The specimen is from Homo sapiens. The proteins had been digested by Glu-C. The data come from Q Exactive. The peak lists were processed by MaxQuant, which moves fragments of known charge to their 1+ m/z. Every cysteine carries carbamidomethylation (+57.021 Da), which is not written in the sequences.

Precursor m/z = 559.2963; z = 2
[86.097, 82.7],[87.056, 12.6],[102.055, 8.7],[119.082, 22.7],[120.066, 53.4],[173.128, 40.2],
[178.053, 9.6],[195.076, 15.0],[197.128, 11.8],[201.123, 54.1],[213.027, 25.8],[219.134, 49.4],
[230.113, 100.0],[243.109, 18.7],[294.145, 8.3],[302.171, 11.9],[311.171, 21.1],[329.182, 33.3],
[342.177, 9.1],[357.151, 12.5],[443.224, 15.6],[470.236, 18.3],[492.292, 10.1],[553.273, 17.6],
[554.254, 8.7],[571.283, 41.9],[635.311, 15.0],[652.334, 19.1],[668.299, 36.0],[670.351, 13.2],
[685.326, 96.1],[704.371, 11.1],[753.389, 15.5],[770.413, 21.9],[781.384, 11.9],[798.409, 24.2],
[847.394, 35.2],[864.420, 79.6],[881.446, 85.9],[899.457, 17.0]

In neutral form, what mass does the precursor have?
1116.578 Da, i.e. (m/z − 1.00728) × 2.

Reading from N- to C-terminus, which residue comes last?
Threonine [T].

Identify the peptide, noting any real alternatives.
TQVNQNITVT
Est. probability: 0.99

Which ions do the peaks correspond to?
y1 120.066
y2 219.134
b2 230.113
b3 329.182
b4 443.224
b5 571.283
b6 685.326
b7 798.409
b8 899.457
y1-H2O 102.055
y2-H2O 201.123
y3-H2O 302.171
b3-H2O 311.171
b5-H2O 553.273
b5-NH3 554.254
b6-NH3 668.299
b7-NH3 781.384
b8-H2O 881.446
a7 770.413
internal-NQ 243.109
internal-QVN 342.177
internal-NQN 357.151
internal-QVNQ 470.236
imm. L/I 86.097
imm. N 87.056

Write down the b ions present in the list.
b2, b3, b4, b5, b6, b7 and b8.

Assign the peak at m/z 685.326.
m/z 685.326 represents b6, namely the first 6 residues (TQVNQN), charge 1+.

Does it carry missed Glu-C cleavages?
No.

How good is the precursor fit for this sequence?
Using the theoretical m/z of 559.2960, one obtains an error of +0.5 ppm.